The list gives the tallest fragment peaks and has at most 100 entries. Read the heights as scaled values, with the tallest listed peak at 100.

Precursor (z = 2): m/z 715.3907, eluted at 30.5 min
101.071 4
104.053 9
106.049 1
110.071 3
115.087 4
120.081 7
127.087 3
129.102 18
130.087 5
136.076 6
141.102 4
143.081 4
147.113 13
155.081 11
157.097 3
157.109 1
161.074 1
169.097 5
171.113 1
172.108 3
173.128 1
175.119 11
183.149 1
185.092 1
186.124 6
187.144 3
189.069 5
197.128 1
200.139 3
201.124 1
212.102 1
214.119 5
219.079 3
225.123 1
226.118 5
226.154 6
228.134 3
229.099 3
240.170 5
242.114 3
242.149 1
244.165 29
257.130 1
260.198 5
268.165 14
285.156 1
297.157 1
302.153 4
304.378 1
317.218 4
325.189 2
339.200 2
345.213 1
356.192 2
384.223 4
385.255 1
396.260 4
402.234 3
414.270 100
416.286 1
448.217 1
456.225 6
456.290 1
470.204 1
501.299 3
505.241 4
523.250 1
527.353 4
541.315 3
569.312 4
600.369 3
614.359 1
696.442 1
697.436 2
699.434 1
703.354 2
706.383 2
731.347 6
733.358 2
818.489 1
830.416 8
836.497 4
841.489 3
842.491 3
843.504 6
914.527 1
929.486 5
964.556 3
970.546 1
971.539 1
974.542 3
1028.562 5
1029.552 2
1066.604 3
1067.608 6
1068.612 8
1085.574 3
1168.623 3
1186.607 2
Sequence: (-17.03)-QLGPSGAHVVVGTPK 99%
Modifications: cyclisation to pyroglutamate on the N-terminus
Molecular formula: C64H104N18O19
Explained intensity: 32%
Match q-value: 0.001
From protein: Helicase ATP-binding domain-containing protein (PCOR1329_LOCUS60908, A0ABN9VWY3)
Residues: 9-23
Observed mass: 1428.767 Da
Order not fixed by the main ion series: Q1-L2, G3-S5
Peaks accounted for:
y1: 147.113
y2: 244.165
y3: 345.213
y4: 402.234
y5: 501.299
y6: 600.369
y7: 699.434
y8: 836.497
y10: 964.556
b2: 225.123
b6: 523.250
b8: 731.347
b9: 830.416
b10: 929.486
b12: 1085.574
b13: 1186.607
y1-H2O: 129.102
y1-NH3: 130.087
y2-H2O: 226.154
y4-H2O: 384.223
y8-H2O: 818.489
b5-H2O: 448.217
b6-H2O: 505.241
a2: 197.128
a8: 703.354
prec-H2O²⁺: 706.383
int. GPS: 242.114
int. LGP: 268.165
Imm-Q: 101.071
Imm-H: 110.071

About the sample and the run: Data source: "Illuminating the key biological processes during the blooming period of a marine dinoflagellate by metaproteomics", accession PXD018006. The sample under study is from Prorocentrum donghaiense. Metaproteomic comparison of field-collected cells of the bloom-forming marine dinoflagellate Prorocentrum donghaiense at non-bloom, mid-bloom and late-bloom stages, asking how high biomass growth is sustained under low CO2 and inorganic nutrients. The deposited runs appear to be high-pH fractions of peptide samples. Sample conditions: material: cells (field phytoplankton); setting: coastal sea, dinoflagellate bloom area; extract: tryptic peptides, high-pH reversed-phase fraction. The peptides result from digestion with trypsin. MS/MS on Q Exactive HF, fragmentation by HCD.